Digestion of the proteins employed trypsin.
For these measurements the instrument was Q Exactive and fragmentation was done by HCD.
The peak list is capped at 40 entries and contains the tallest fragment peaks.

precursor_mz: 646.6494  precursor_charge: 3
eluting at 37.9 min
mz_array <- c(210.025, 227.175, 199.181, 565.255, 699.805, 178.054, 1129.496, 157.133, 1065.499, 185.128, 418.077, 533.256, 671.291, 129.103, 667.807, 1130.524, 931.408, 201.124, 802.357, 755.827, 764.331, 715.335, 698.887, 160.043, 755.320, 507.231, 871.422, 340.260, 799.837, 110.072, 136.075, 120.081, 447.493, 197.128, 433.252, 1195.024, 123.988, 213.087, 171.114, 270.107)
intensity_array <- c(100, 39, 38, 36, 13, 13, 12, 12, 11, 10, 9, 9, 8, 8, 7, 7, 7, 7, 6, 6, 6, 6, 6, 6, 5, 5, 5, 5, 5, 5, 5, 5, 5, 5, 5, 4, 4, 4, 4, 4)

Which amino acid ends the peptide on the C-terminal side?
Arginine, i.e. R.

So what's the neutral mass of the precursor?
Applying (m/z − 1.00728) × 3 yields 1936.926 Da.

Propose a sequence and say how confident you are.
1. LILAEGPDPTESHAM(ox)ANR | confident, 99%

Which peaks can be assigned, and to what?
110.072: imm H
157.133: LA-CO internal
185.128: LA internal
199.181: a2
213.087: PD internal
227.175: b2
270.107: GPD internal
340.260: b3
507.231: y4
533.256: y10-CH4SO++
565.255: y10++
667.807: y13-CH4SO++
671.291: y12++
699.805: y13++
715.335: y6
755.320: y14-H2O++
755.827: y14-NH3++
764.331: y14++
799.837: y15++
802.357: y7
931.408: y8
1065.499: y10-CH4SO
1129.496: y10

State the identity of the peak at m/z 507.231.
Identity of m/z 507.231: y4 - the last 4 residues (MANR), charge 1+.

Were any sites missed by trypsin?
The peptide contains none.